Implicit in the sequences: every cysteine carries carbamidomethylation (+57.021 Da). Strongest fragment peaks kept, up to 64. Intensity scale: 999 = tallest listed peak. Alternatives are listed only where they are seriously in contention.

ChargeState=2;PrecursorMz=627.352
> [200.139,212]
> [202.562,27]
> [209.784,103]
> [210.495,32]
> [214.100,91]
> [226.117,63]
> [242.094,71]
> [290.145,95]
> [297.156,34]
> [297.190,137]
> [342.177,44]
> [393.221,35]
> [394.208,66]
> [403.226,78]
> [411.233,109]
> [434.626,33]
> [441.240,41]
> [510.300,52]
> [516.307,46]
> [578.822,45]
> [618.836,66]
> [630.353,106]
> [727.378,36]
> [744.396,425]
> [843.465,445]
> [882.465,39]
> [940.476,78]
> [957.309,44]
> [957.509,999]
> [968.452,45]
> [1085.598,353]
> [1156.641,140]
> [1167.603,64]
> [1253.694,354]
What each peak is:
  290.145 y2
  403.226 y3
  516.307 y4
  630.353 y5
  744.396 y6
  843.465 y7
  957.509 y8
  1085.598 y9
  1156.641 y10
  578.822 y10²⁺
  297.190 b3
  411.233 b4
  510.300 b5
  940.476 y8-NH3
  393.221 b4-H2O
  394.208 b4-NH3
  618.836 p-NH3²⁺
  1253.694 p
  200.139 AK internal
  342.177 NNL internal
  441.240 VNNL internal
Best match: PAKNVNNLLDR (99%)
Mods: none

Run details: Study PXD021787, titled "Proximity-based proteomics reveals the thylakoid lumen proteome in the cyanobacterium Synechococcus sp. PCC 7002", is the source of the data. The study covers Synechococcus sp. and Picosynechococcus sp. PCC 7002. Experimental condition: strain: PCC 7002; material: cells; medium: A+ medium, 37 °C, continuous light; treatment: biotin-phenol 2.5 mM 30 min then H2O2 10 mM 1 min (APEX2 labelling); extract: streptavidin enrichment of biotinylated proteins, on-bead trypsin digest. Proteins were proteolysed with trypsin. Instrument | Q Exactive HF-X. Fragment m/z values are singly charged equivalents where a charge could be assigned, and as recorded otherwise.